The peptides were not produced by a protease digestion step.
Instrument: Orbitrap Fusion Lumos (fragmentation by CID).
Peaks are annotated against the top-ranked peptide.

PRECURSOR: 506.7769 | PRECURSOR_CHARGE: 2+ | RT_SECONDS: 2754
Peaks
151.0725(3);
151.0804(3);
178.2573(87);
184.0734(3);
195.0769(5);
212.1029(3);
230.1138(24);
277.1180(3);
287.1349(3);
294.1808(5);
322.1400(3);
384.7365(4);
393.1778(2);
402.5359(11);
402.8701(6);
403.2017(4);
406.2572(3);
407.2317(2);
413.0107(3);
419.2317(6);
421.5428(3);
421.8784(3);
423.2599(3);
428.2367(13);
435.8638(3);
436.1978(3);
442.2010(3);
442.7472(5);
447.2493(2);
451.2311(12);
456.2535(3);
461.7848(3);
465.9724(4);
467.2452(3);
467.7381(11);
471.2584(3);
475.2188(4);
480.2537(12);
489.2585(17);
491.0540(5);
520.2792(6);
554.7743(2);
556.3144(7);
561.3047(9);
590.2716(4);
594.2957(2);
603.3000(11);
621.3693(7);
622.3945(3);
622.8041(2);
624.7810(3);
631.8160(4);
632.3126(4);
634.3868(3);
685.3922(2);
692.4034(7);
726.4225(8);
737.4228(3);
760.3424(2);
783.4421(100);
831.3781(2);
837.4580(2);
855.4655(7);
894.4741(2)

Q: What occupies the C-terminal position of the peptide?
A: K, that is, lysine.

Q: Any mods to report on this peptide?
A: No reportable modification.

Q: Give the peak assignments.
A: 294.18 y2 +FK | 556.31 y4 +YV | 726.42 y6 +GI | 783.44 y7 +G | 456.25 y8 2+ +Q | 230.11 b2 +TQ | 287.13 b3 +G | 894.47 y8-NH3 | 212.10 b2-H2O

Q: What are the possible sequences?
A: TQGGIYVFK (99%)
Likely interfering peptide: SAYATLLM(ox)K [z=2] - 322.14 b3 | 393.18 b4 | 407.23 y3 | 621.37 y5 | 692.40 y6 | 855.47 y7